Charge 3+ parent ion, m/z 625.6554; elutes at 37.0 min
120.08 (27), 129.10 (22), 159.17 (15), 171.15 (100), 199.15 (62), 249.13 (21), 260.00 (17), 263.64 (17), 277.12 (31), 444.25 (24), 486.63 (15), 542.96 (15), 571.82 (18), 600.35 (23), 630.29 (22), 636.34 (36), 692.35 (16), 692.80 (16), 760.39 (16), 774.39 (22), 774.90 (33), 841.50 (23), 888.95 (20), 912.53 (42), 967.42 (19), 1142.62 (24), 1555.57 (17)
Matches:
* VVEFEETEAQLRPAEK: 99%
Modifications: none
Chemical formula: C82H131N21O29
Calculated mass: 1873.9422 Da
Error: +1.2 ppm
Bonds covered: 8 of 15
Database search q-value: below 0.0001
Neutral mass: 1873.944 Da
Annotation:
- 120.08: F immonium
- 129.10: y1-H2O
- 171.15: a2
- 199.15: b2
- 249.13: internal EF-CO
- 277.12: internal EF
- 444.25: y4
- 571.82: y10(2+)
- 600.35: y5
- 636.34: y11(2+)
- 692.35: y12-NH3(2+)
- 774.39: y13(2+)
- 774.90: y13(2+) M+1
- 841.50: y7
- 912.53: y8
- 1142.62: y10

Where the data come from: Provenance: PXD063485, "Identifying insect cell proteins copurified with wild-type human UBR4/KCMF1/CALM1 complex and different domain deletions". Sampled organism(s): Trichoplusia ni. Recorded for this sample: strain: High Five cells; material: purified recombinant human UBR4/KCMF1/CALM1 complex with copurified insect proteins; extract: HisTrap affinity and size-exclusion purification. Proteins were proteolysed with trypsin. Mass spectrometer Orbitrap Exploris 480, fragmentation HCD.